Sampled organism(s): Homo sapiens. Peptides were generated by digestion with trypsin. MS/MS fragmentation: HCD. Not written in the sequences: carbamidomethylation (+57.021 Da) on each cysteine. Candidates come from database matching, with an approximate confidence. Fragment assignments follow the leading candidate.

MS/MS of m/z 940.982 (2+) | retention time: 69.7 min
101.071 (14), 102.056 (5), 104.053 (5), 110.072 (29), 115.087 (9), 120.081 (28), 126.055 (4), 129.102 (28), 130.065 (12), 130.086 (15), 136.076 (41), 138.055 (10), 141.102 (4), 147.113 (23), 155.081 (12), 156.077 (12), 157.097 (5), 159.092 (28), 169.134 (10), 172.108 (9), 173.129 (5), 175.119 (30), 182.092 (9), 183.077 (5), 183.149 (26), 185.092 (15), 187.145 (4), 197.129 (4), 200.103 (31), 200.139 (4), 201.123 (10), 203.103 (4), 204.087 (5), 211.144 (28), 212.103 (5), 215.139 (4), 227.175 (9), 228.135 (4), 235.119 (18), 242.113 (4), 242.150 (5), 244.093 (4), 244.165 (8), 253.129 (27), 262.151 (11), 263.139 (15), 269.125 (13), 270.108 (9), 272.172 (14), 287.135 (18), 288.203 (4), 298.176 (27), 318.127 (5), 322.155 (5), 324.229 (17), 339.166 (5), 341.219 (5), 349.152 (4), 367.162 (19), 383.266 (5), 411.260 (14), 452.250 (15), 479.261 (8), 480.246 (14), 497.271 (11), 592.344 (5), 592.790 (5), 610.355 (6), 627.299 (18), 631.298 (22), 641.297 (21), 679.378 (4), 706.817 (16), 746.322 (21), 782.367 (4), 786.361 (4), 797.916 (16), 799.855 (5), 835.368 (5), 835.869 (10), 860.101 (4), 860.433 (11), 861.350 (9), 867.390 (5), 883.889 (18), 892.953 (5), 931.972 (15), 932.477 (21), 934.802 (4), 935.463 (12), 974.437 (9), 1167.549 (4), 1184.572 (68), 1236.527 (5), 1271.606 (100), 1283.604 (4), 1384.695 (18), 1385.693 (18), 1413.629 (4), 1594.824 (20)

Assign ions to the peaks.
  175.119 y(1)
  272.172 y(2)
  631.298 y(5)
  746.322 y(6)
  861.350 y(7)
  974.437 y(8)
  1184.572 y(10)
  592.790 y(10)^2
  1271.606 y(11)
  1384.695 y(12)
  1594.824 y(14)
  797.916 y(14)^2
  200.103 b(2)
  287.135 b(3)
  497.271 b(5)
  610.355 b(6)
  1167.549 y(10)-NH3
  627.299 y(11)-H2O^2
  182.092 b(2)-H2O
  183.077 b(2)-NH3
  269.125 b(3)-H2O
  270.108 b(3)-NH3
  367.162 b(4)-NH3
  479.261 b(5)-H2O
  480.246 b(5)-NH3
  592.344 b(6)-H2O
  679.378 b(7)-H2O
  101.071 a(1)
  172.108 a(2)
  931.972 precursor-H2O^2
  157.097 int SP-CO
  173.129 int IS-CO
  183.149 int PL-CO
  185.092 int SP
  201.123 int IS
  211.144 int PL
  227.175 int LI
  244.093 int DQ
  298.176 int SPL
  324.229 int PLI
  411.260 int SPLI
  932.477 precursor-H2O^2 isotope
  1385.693 y(12) isotope

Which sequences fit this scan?
QASPLISPLLN[+0.9840]DQACPR
Confidence: 0.99

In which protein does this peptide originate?
FERM, ARHGEF and pleckstrin domain-containing protein 1 (FARP1, Q9Y4F1), residues 508 to 524.

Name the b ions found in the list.
b2, b3, b5 and b6.

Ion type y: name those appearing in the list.
y1, y2, y5, y6, y7, y8, y10, y11, y12 and y14.